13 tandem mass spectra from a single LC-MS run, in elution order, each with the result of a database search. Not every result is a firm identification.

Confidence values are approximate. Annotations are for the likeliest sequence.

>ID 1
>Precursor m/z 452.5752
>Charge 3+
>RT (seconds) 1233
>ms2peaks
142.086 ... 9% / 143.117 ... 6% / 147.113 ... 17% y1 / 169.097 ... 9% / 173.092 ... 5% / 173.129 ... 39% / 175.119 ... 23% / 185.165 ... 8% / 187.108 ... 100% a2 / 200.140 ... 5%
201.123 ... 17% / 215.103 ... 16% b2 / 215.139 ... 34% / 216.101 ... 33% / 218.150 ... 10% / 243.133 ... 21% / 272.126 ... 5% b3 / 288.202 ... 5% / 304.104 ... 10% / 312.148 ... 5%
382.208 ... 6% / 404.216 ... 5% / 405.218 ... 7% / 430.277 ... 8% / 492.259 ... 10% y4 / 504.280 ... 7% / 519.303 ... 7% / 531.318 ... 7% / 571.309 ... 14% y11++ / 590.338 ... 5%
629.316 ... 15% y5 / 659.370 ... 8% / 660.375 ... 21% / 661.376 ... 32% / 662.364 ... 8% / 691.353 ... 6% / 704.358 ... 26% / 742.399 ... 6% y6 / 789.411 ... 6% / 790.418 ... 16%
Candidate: DVGAGTLLHGC(+57.02)KK, confident

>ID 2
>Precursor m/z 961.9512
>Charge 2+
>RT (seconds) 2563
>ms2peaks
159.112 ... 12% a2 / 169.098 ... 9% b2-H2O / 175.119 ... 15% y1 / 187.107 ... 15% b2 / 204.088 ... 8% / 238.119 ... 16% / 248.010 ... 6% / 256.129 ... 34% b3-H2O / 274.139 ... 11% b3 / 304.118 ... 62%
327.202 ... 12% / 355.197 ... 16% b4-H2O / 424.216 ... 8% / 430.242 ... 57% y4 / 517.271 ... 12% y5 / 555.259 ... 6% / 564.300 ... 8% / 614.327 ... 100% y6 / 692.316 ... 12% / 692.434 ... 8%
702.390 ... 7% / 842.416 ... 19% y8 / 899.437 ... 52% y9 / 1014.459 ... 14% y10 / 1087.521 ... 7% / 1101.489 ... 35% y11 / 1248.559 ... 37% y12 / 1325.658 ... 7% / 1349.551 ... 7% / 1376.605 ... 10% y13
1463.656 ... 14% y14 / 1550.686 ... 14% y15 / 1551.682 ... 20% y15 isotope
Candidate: VSSVSSQFSDGPMPSPSAR, confident

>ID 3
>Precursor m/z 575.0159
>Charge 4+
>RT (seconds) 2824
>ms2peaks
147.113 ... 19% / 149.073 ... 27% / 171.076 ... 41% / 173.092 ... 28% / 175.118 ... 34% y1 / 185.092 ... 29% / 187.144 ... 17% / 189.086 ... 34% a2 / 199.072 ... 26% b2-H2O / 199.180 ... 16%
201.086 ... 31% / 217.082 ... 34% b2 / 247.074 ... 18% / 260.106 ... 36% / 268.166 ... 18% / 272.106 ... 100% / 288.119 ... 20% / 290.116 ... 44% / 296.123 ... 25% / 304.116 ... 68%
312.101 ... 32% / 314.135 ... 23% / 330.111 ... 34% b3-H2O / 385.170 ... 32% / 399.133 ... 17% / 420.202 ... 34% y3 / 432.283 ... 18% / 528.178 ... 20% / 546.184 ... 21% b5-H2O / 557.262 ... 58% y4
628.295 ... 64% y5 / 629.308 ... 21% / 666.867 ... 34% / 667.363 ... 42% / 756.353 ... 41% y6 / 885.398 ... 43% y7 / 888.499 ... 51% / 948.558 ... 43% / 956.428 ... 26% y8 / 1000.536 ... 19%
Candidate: ESMDTINHATQLAEQAHNMR, fairly confident

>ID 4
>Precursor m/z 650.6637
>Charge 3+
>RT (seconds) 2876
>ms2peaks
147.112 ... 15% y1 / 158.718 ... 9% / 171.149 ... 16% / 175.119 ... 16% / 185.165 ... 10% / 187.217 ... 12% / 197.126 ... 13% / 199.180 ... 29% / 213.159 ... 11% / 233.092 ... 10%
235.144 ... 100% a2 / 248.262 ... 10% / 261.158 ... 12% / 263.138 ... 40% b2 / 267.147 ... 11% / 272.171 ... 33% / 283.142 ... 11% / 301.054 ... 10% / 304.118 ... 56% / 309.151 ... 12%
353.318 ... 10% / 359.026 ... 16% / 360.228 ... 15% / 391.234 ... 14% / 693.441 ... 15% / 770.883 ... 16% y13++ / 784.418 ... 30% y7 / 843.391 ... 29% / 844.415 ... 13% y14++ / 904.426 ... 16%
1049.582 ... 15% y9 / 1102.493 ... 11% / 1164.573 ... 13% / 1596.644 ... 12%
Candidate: VYFFTQDHKPSNPLEK, fairly confident

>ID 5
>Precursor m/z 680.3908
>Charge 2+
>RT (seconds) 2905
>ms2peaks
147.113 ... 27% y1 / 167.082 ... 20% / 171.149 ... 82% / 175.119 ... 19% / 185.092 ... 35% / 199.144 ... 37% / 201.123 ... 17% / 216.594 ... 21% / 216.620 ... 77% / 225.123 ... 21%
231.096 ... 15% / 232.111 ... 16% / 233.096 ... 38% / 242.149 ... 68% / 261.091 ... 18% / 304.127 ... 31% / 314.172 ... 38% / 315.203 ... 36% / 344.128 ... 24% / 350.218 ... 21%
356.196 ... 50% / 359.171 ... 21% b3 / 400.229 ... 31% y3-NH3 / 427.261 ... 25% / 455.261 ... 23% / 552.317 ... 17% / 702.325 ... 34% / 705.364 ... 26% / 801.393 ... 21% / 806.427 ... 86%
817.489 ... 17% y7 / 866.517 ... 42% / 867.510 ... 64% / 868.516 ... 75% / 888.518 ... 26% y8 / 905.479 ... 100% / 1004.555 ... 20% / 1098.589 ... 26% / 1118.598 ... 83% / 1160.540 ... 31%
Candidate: NPFLAVVTTNRK, fairly confident
Looks chimeric with: IQNVVTSFAPQR, charge 2, m/z 680.37; its peaks: y1 175.12, b2 242.15, b3 356.20, b4 455.26, y6 705.36, y8 905.48, y9 1004.56, y10 1118.60

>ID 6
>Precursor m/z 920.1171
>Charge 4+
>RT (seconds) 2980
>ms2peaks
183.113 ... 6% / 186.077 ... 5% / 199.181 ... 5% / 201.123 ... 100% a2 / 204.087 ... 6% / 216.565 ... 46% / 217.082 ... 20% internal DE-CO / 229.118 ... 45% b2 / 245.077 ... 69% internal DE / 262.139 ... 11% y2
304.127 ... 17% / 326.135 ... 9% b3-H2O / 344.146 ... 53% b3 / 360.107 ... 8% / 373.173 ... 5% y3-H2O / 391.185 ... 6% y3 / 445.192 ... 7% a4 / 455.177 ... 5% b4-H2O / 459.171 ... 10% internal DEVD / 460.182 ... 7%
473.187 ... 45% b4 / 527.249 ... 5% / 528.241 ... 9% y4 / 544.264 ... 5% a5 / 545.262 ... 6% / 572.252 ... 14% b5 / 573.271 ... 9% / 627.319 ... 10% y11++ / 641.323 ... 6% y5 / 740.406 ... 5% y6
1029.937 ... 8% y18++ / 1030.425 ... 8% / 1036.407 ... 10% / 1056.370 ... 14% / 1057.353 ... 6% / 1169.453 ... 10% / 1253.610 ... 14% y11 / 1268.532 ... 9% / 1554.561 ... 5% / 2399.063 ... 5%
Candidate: DLDEVDEDEDDDDVGDHDEDHPGMEVVLHEDK, fairly confident

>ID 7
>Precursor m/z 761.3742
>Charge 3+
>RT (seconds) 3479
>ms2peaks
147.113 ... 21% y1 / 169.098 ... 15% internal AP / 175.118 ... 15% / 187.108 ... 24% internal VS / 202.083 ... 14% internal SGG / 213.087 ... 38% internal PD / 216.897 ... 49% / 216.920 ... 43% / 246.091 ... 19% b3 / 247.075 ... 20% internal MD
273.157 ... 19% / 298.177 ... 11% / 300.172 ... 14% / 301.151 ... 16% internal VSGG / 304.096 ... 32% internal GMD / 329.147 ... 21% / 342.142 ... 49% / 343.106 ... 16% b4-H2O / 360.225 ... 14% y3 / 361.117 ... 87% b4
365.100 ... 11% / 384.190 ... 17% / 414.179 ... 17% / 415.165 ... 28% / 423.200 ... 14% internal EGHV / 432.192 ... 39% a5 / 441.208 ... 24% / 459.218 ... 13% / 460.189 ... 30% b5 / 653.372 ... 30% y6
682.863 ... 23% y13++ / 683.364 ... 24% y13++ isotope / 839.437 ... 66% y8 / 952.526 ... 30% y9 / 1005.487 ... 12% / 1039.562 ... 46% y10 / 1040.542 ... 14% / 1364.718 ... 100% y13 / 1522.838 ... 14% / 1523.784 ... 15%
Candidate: GGMDVSGGVSAPDISLGEGHVNVK, fairly confident

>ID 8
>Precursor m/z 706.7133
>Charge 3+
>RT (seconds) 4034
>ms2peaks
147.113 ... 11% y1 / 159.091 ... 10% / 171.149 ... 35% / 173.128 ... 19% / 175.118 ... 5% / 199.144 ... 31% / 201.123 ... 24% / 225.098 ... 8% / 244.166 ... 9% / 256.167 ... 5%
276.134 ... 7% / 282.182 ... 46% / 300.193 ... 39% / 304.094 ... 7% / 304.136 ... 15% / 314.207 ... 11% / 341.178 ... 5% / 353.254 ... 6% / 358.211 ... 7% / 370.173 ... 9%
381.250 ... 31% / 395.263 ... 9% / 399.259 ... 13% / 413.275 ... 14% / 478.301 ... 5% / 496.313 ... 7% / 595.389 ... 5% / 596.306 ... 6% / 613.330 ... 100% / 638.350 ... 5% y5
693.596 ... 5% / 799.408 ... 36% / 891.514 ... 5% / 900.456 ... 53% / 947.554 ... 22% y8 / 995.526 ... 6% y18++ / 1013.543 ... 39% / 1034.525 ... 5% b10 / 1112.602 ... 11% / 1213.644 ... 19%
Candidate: KGTFLDLGDSHPVLYQSLK, fairly confident
Looks chimeric with: VVTVLTWPGTNPK, charge 2, m/z 706.40; its peaks: b2 199.14, y2 244.17, b3 300.19, y3 358.21, b4 399.26, y6 613.33, y7 799.41, y8 900.46, y9 1013.54

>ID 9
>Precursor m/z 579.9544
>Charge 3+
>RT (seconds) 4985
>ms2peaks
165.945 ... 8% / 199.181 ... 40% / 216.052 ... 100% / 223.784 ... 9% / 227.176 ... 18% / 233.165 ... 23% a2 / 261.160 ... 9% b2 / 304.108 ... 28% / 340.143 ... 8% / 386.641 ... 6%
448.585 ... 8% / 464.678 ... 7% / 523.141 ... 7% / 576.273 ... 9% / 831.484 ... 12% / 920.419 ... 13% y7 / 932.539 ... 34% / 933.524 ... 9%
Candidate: LFELDSLTGEWHYK, tentative

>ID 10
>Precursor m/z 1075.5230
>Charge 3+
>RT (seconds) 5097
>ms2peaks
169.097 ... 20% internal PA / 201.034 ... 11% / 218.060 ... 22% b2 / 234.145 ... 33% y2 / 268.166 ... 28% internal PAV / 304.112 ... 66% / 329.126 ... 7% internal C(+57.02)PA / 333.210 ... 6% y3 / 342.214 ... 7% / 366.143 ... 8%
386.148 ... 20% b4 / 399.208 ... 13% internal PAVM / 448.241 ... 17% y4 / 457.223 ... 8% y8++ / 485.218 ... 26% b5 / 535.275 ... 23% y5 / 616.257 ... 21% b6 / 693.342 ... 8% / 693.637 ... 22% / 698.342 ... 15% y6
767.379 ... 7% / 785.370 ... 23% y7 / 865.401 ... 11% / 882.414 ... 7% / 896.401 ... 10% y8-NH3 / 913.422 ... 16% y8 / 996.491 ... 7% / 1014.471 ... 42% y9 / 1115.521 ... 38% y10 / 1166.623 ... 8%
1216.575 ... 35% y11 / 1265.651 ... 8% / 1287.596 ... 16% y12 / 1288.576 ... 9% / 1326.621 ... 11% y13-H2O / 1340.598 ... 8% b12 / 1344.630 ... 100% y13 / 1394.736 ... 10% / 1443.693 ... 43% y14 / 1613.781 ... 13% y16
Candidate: GC(+57.02)PAVMPIDHVYGTLGIVGATTTQSYSDVSK, confident

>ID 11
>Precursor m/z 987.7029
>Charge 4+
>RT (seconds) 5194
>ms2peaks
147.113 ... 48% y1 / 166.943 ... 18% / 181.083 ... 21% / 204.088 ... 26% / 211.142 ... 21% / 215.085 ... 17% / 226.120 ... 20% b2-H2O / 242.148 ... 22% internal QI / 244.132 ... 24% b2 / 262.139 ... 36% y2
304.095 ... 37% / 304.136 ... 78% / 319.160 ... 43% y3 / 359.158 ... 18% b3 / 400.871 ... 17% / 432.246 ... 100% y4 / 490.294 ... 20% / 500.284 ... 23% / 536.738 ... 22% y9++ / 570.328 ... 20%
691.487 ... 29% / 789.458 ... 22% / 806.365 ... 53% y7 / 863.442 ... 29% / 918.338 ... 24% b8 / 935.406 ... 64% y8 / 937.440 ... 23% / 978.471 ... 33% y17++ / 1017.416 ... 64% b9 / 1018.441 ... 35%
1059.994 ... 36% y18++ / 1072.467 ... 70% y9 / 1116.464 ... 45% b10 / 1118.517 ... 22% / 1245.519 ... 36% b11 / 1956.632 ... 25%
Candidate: KDDNNESDVVENLDEIYHTGTFVQIHEMQDLGDK, fairly confident

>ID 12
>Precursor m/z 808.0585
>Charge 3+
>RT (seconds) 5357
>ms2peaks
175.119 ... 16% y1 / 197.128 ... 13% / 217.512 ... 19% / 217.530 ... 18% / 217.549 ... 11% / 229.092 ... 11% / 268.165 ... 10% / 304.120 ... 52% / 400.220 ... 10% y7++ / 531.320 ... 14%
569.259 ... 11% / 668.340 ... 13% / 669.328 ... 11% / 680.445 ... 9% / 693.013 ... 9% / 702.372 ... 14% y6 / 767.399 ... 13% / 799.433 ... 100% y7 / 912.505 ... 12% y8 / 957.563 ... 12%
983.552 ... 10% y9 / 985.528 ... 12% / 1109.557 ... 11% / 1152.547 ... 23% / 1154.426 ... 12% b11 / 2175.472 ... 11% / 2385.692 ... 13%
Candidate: ASC(+57.02)SDSEFAQALTAALPPESLTR, fairly confident

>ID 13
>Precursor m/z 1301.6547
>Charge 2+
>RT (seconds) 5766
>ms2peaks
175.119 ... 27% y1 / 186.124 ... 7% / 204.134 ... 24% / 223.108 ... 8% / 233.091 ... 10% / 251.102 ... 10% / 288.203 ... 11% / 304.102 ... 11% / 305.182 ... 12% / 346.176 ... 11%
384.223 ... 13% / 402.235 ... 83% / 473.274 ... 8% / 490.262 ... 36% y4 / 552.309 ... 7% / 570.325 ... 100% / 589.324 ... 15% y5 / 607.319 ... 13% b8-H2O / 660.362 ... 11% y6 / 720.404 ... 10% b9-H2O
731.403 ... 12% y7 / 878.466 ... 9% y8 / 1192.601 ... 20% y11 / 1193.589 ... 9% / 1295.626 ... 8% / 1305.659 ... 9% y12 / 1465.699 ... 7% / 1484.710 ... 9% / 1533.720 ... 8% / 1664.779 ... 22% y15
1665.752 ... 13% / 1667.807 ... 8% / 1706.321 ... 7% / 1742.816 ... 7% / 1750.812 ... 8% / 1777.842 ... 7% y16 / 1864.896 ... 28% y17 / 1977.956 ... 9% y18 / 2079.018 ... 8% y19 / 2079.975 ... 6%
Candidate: LGGAGPATLSIDEDIGEQFAAVSIDR, confident

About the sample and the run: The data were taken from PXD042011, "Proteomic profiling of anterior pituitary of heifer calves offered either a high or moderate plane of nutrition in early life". Source species: Bos taurus. Experimental condition: material: anterior pituitary; treatment: high plane of nutrition; time: 21 weeks of age. Digestion enzyme: trypsin. For these measurements the instrument was Q Exactive HF and fragmentation was done by HCD.